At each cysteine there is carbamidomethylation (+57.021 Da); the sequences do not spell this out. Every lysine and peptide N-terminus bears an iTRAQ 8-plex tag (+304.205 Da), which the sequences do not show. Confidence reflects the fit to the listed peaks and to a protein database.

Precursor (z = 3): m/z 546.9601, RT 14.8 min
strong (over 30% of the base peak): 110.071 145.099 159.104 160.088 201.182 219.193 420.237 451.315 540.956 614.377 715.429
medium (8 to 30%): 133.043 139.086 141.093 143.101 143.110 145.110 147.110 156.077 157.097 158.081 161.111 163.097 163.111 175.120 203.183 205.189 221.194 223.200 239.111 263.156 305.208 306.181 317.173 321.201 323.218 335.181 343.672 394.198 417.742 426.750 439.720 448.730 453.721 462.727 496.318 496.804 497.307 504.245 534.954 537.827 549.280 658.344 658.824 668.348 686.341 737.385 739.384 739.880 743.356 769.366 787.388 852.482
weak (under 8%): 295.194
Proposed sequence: DEHTHTYK
Confidence in the match: 0.99
Not ruled out: -
Theoretical neutral mass: 1637.8623 Da; Mass error: -2.3 ppm; Backbone bonds with an ion: 7 of 7; From protein: Transmembrane 9 superfamily member (C7M84_004353, A0A423TKP8); Protein's organism: Penaeus vannamei; Observed mass: 1637.858 Da; Order taken from the database: none
What each peak is:
immonium H	110.071
b3++	343.672
b4++	394.198
y4-H2O++	417.742
b1	420.237
y4++	426.750
y1	451.315
b5-H2O++	453.721
b5++	462.727
b6-H2O++	504.245
precursor-H2O+++	540.956
b2	549.280
y2	614.377
a3	658.344
b3	686.341
y3	715.429
b4-H2O	769.366
b4	787.388
y4	852.482

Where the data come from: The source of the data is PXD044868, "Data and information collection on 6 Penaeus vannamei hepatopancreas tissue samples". The sample derives from Penaeus vannamei. The peptides come from proteins digested with trypsin. The peptides were measured on Q Exactive HF.